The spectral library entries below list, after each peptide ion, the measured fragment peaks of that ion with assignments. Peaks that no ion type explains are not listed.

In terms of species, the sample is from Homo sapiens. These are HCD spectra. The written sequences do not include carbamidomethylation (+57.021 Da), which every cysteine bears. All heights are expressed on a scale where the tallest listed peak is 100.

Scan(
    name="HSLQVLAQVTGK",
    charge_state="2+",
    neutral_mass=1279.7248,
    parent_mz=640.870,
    ions={110.071: (95, "Imm-H"), 129.102: (62, "y1-H2O"), 130.086: (15, "y1-NH3"), 147.112: (36, "y1"), 186.124: (7, "y2-H2O"), 197.102: (6, "a2"), 200.139: (8, "int. QV-CO"), 201.123: (9, "int. SL"), 204.134: (47, "y2"), 225.098: (100, "b2"), 228.134: (8, "int. QV"), 305.181: (63, "y3"), 338.182: (13, "b3"), 466.243: (14, "b4"), 565.309: (18, "b5"), 603.343: (13, "y6"), 631.863: (61, "precursor-H2O++"), 632.365: (67, "precursor-NH3++"), 650.396: (10, "a6"), 678.395: (16, "b6"), 716.425: (35, "y7"), 749.428: (13, "b7"), 815.497: (11, "y8"), 877.482: (39, "b8"), 943.562: (26, "y9"), 1056.639: (61, "y10"), 1143.676: (48, "y11")}
)
P(correct): 0.99

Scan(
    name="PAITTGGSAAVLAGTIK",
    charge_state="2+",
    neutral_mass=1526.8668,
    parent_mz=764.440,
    ions={129.102: (3, "y1-H2O"), 141.102: (28, "a2"), 147.113: (9, "y1"), 169.097: (100, "b2"), 202.082: (2, "int. GGS"), 215.139: (3, "int. IT"), 254.185: (2, "a3"), 282.181: (40, "b3"), 355.235: (2, "a4"), 365.220: (16, "b4-H2O"), 383.229: (16, "b4"), 400.259: (2, "y4-H2O"), 418.264: (14, "y4"), 466.267: (11, "b5-H2O"), 484.277: (3, "b5"), 489.303: (15, "y5"), 523.284: (3, "b6-H2O"), 602.384: (17, "y6"), 701.446: (11, "y7"), 755.435: (7, "precursor-H2O++"), 772.491: (18, "y8"), 827.430: (3, "b10"), 843.526: (11, "y9"), 926.488: (3, "b11"), 930.557: (13, "y10"), 987.585: (19, "y11"), 1044.604: (56, "y12"), 1127.638: (8, "y13-H2O"), 1145.650: (42, "y13"), 1228.687: (7, "y14-H2O"), 1246.699: (61, "y14"), 1359.790: (12, "y15"), 1430.815: (7, "y16")}
)
P(correct): 0.99

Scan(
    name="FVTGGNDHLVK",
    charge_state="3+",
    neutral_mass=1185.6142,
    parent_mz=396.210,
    ions={110.072: (7, "Imm-H"), 120.082: (100, "Imm-F"), 129.103: (44, "y1-H2O"), 130.087: (25, "y1-NH3"), 131.082: (27, "int. TG-CO"), 147.114: (28, "y1"), 159.077: (17, "int. TG"), 173.129: (4, "int. VT-CO"), 201.124: (8, "int. VT"), 219.150: (66, "a2"), 246.182: (10, "y2"), 247.145: (9, "b2"), 251.151: (6, "int. HL"), 359.267: (5, "y3"), 366.178: (3, "int. DHL"), 420.224: (8, "y8++"), 470.749: (4, "y9++"), 480.219: (3, "int. NDHL"), 496.326: (9, "y4"), 611.354: (4, "y5"), 725.396: (3, "y6"), 782.419: (10, "y7"), 839.442: (14, "y8")}
)
P(correct): 0.90

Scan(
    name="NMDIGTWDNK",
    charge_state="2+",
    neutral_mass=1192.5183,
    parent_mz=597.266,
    ions={129.102: (16, "y1-H2O"), 130.086: (3, "y1-NH3"), 147.112: (7, "y1"), 159.091: (9, "Imm-W"), 201.122: (6, "int. DI-CO"), 218.095: (74, "a2"), 219.079: (3, "int. MD-CO"), 229.063: (25, "b2-NH3"), 229.117: (3, "int. DI"), 244.128: (4, "y2-NH3"), 246.090: (85, "b2"), 247.071: (9, "int. MD"), 261.155: (38, "y2"), 302.112: (5, "int. WD"), 343.105: (6, "b3-H2O"), 344.089: (10, "b3-NH3"), 359.154: (4, "y3-NH3"), 361.116: (62, "b3"), 376.182: (23, "y3"), 387.185: (6, "int. DIGT"), 403.159: (4, "int. TWD"), 446.203: (6, "a4"), 460.179: (6, "int. GTWD"), 474.199: (4, "b4"), 545.238: (5, "y4-NH3"), 562.262: (24, "y4"), 663.308: (16, "y5"), 702.318: (11, "y6-H2O"), 720.328: (100, "y6"), 815.402: (5, "y7-H2O"), 816.388: (4, "y7-NH3"), 833.412: (57, "y7"), 930.430: (12, "y8-H2O"), 931.414: (7, "y8-NH3"), 948.438: (99, "y8"), 1079.473: (5, "y9")}
)
P(correct): 0.99